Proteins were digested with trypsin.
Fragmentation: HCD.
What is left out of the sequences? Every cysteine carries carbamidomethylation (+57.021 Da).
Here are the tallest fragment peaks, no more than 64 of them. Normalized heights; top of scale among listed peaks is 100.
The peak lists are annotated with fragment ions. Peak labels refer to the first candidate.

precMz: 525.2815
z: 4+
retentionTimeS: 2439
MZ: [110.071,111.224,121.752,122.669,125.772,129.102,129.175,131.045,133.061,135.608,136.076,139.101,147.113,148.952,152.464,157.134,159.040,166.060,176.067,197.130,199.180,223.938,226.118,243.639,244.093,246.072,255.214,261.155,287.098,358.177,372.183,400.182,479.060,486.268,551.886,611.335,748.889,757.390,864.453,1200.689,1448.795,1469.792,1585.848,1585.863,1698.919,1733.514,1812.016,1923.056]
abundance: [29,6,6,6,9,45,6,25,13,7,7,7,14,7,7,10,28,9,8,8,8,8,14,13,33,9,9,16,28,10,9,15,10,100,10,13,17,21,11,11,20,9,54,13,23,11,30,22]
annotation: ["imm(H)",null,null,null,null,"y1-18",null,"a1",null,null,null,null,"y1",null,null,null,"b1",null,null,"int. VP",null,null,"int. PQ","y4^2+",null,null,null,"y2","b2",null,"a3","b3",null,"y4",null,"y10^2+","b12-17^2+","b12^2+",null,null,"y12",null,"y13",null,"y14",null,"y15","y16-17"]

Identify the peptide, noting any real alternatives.
(carb)-DQLIHNLLKEEHVPQNK
Certainty: strong
Close rivals: none